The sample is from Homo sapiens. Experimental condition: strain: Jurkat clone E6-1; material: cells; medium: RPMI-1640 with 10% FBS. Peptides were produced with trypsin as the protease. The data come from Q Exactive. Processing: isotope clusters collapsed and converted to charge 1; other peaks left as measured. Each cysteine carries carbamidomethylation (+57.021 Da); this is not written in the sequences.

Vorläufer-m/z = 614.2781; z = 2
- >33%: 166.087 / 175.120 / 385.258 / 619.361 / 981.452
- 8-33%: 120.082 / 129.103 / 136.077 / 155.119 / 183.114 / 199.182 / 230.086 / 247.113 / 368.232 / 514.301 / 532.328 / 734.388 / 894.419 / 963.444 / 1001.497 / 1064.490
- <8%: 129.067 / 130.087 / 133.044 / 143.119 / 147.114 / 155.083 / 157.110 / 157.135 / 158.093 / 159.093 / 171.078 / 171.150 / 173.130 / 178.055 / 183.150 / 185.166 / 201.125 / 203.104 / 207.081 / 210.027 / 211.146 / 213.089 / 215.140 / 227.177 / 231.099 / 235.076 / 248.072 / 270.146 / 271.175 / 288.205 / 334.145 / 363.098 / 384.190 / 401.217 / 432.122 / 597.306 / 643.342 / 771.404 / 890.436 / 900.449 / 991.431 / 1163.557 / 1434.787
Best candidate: VM[+15.9949]SCDSFPIR
Confidence: secure, 99%
Formula: C51H82N14O17S2; Monoisotopic mass: 1226.5424 Da; Error: -0.6 ppm; Intensity explained: 59%; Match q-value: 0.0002; Source protein: Zinc finger CCCH-type antiviral protein 1 (ZC3HAV1, Q7Z2W4); Protein positions: 578-587; Organism: Homo sapiens; Precursor neutral mass: 1226.542 Da; Order not shown by the fragments: V1-M2
Peak assignments: 120.082 -> imm F, 133.044 -> imm C(cam), 157.110 -> y1-H2O, 158.093 -> y1-NH3, 175.120 -> y1, 183.114 -> b2-CH4SO, 183.150 -> internal PI-CO, 207.081 -> internal M[+15.9949]S-CO, 211.146 -> internal PI, 235.076 -> internal M[+15.9949]S, 247.113 -> b2, 248.072 -> internal SC, 270.146 -> b3-CH4SO, 271.175 -> y2-NH3, 288.205 -> y2, 334.145 -> b3, 363.098 -> internal SCD, 368.232 -> y3-NH3, 385.258 -> y3, 532.328 -> y4, 619.361 -> y5, 734.388 -> y6, 894.419 -> y7, 963.444 -> y8-H2O, 981.452 -> y8, 1064.490 -> y9-CH4SO